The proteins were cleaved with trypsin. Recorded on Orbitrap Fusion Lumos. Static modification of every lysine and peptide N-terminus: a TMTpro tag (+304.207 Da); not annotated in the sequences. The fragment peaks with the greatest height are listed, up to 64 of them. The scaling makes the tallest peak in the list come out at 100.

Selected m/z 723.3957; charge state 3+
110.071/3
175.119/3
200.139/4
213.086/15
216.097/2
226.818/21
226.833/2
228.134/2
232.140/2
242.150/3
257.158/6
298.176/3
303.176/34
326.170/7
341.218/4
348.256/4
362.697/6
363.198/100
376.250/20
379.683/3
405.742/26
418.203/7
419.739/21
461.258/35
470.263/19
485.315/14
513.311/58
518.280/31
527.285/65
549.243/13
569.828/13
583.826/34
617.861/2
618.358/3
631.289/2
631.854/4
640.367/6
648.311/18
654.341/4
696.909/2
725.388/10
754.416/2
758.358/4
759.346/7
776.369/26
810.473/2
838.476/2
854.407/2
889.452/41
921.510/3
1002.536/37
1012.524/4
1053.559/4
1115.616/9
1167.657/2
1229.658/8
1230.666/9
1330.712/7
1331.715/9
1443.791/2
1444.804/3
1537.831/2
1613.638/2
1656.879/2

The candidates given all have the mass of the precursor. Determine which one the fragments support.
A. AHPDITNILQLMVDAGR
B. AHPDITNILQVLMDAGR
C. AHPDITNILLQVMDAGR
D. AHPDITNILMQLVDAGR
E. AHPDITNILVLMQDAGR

C. Matching the b and y ions to the spectrum gives 23 for A, 24 for B, 27 for C, 22 for D and 22 for E.

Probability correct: 99%
Peak annotations: b4++ at 363.198, b7++ at 527.285, b2 at 513.311, y8 at 889.452, y9 at 1002.536, b6-H2O++ at 461.258, b8++ at 583.826, y3 at 303.176, b7-H2O++ at 518.280, y7 at 776.369, b5++ at 419.739, b1 at 376.250, b6++ at 470.263, y6 at 648.311, int. PD at 213.086, a2 at 485.315, y5 at 549.243, b4 at 725.388, y12 isotope at 1331.715, y10 at 1115.616, y11 isotope at 1230.666, y11 at 1229.658, y7-NH3 at 759.346, y12 at 1330.712, y4 at 418.203, int. PDI at 326.170, b2++ at 257.158, b9++ at 640.367, a1 at 348.256, int. NIL at 341.218, b7 at 1053.559, b9-NH3++ at 631.854, y7-H2O at 758.358, int. NI-CO at 200.139, int. PDITNI at 654.341, H immonium at 110.071, y7-H2O++ at 379.683, y13 isotope at 1444.804, int. LQ at 242.150, b6-H2O at 921.510, y1 at 175.119, b5 at 838.476, y6-NH3 at 631.289, int. NI at 228.134, y13 at 1443.791, int. TN at 216.097, y2 at 232.140, b10++ at 696.909, b12++ at 810.473